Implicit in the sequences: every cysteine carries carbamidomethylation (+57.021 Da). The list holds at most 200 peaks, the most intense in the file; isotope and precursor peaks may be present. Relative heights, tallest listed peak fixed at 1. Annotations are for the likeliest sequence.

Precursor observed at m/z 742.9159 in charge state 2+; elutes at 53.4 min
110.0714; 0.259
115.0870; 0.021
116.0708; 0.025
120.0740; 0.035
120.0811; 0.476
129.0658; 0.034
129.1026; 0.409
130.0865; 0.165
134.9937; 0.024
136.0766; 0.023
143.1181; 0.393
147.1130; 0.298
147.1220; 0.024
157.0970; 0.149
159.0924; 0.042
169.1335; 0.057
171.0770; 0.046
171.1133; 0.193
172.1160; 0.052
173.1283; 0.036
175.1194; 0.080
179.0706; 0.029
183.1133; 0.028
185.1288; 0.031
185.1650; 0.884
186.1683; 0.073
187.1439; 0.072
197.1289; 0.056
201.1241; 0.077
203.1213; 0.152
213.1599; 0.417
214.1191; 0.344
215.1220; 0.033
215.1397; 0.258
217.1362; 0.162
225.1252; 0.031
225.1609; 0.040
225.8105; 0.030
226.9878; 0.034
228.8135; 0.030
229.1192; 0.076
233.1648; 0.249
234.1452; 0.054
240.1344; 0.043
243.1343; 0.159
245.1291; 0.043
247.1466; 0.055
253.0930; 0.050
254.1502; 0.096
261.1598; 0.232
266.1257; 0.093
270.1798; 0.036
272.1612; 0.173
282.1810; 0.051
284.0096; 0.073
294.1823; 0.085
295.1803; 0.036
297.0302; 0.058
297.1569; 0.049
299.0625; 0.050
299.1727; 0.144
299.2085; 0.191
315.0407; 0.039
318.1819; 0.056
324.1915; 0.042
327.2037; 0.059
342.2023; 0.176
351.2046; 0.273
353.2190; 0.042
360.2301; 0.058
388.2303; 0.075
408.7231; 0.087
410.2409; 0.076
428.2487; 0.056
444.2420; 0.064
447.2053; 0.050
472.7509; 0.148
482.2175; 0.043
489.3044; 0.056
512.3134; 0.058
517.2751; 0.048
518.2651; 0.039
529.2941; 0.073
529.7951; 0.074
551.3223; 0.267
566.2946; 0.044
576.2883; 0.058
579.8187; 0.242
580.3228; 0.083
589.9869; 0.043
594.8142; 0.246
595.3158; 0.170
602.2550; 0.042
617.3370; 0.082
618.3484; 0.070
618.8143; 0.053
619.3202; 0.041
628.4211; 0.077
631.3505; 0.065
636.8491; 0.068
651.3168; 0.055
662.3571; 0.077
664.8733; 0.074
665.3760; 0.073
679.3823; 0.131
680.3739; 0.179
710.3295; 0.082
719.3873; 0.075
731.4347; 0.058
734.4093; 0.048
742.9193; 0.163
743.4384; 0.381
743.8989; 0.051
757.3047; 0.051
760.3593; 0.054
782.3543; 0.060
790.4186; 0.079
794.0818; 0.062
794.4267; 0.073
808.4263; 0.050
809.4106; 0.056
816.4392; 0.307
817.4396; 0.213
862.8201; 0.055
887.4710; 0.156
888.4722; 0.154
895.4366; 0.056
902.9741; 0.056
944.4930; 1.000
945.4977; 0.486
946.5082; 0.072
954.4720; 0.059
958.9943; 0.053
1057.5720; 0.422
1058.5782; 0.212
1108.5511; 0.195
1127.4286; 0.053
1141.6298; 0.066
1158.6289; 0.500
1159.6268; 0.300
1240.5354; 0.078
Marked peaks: y1 +K at 147.11, y2 +F at 294.18, y3 +G at 351.20, y5 +SI at 551.32, y6 +Q at 679.38, y7 +H at 816.44, y7++ at 408.72, y8 +A at 887.47, y8++ at 444.24, y9 +G at 944.49, y9++ at 472.75, y10 +L at 1057.57, y10++ at 529.29, y11 +T at 1158.63, y11++ at 579.82, y13++ +GI at 664.87, b2 +GV at 157.10, b3 +G at 214.12, b4 +I at 327.20, b5 +T at 428.25, y1-NH3 at 130.09, y6-NH3 at 662.36, b5-H2O at 410.24, a2 at 129.10, a4 at 299.21, parent-NH3++ at 734.41, parent++ at 742.92, internal GA at 129.07, internal GI-CO at 143.12, internal GI at 171.11, internal SI-CO at 173.13, internal SI-H2O at 183.11, internal IT-CO at 187.14, internal IT-H2O at 197.13, internal SI at 201.12, internal IT at 215.14, internal GIT-H2O at 254.15, internal HQ at 266.13, internal VGI at 270.18, internal GIT at 272.16, internal IGF at 318.18, imm. H at 110.07, imm. F at 120.08, internal GI iso1 at 172.12, b3 iso1 at 215.12, y10++ iso1 at 529.80, y11++ iso1 at 580.32, y13++ iso1 at 665.38, y7 iso1 at 817.44, y8 iso1 at 888.47, y9 iso1 at 945.50, y9 iso2 at 946.51, y10 iso1 at 1058.58, y11 iso1 at 1159.63
Suggested sequence: GVGITLGAHQSIGFK - high
PTMs: none
Theoretical neutral mass: 1483.8147 Da
From protein: Very long-chain specific acyl-CoA dehydrogenase, mitochondrial (ACADVL, P49748)
Location: 173-187
Taxon: Homo sapiens
Residues whose order the peaks leave open: G1-V2, S11-I12

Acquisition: Material from Homo sapiens was analysed. The data were collected using HCD fragmentation.